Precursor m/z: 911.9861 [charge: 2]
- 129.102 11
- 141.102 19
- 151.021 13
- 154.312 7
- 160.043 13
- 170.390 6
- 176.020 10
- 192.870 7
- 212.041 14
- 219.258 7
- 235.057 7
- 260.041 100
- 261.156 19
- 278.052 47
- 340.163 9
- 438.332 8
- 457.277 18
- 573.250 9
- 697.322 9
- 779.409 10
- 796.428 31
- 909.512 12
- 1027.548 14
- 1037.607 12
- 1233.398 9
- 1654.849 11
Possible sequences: {"APSTTDAAAKLPAGNPVNK": "high, 90%"}
Chemical formula: C78H131N23O27; Mass error: -0.5 ppm; Explained intensity: 38%; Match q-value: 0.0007; Source protein: Ribosomal protein L14, putative (LtaPh_3437500, A0A640KRQ9); Residues: 10-28; Taxon: Leishmania tarentolae; Termini: one end was not made by the enzyme; Order not fixed by the main ion series: A1-D6, P12-N15, P16-V17, N18-K19
Peak assignments: 796.428 y8 | 141.102 a2 | 261.156 y2 | 457.277 y4 | 1027.548 b11 | 909.512 y9 | 1037.607 y10 | 129.102 y1-H2O | 779.409 y8-NH3 | 340.163 int PAGN | 573.250 b6

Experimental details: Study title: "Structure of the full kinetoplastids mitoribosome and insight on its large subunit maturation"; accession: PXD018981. Species listed for the study: Leishmania tarentolae and Trypanosoma cruzi cruzi. Proteins were digested with trypsin. MS used: Q Exactive.